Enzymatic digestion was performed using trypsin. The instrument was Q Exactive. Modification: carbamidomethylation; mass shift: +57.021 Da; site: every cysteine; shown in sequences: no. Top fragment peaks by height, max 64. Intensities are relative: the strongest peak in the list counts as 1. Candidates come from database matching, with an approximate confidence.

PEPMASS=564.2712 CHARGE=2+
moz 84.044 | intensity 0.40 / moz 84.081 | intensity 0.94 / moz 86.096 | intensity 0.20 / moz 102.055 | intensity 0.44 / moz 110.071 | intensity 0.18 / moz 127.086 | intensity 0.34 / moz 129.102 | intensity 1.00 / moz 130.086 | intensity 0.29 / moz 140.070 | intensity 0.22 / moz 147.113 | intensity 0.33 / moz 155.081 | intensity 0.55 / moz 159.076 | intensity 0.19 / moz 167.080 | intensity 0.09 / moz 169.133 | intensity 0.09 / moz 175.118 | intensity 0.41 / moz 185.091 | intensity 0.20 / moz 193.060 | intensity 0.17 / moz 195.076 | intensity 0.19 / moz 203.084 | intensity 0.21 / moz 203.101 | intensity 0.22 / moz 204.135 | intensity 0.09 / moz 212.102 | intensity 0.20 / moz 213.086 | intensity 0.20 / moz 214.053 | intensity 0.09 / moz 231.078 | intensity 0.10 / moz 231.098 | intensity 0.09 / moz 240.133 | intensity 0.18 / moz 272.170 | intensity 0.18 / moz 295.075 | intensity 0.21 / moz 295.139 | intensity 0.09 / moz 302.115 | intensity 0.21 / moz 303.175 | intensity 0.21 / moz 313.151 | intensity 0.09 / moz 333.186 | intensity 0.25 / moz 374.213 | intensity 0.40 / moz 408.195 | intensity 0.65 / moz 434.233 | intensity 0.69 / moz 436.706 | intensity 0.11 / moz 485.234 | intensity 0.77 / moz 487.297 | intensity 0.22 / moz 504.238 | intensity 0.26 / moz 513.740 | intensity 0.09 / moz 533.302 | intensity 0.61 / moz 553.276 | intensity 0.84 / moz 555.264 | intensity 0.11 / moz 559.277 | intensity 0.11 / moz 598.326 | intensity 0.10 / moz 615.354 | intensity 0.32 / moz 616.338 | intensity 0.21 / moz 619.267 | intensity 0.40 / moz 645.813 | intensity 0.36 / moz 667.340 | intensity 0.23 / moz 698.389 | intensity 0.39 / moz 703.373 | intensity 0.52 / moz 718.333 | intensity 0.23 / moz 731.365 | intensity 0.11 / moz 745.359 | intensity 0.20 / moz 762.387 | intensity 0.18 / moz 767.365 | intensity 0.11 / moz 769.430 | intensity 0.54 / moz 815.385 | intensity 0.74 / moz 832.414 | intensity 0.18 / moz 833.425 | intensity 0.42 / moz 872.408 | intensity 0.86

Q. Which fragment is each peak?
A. {"147.113": "y1+ +K", "504.238": "y4+ +NNE", "619.267": "y5+ +D", "718.333": "y6+ +V", "815.385": "y7+ +P", "408.195": "y7++", "872.408": "y8+ +G", "436.706": "y8++", "485.234": "y9++ +P", "513.740": "y10++ +G", "159.076": "b2+ +TG", "313.151": "b4+ +PG", "129.102": "y1-H2O+", "130.086": "y1-NH3+", "295.139": "b4-H2O+", "555.264": "prec-H2O++", "212.102": "int(GPG)", "84.044": "E-H2O immonium", "84.081": "K-NH3 immonium", "102.055": "E immonium"}

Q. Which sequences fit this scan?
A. TGPGPVDNNEK - very strong, 99%

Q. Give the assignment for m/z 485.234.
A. m/z: 485.234 | Ion: y9++ | Description: the last 9 residues (PGPVDNNEK), charge 2+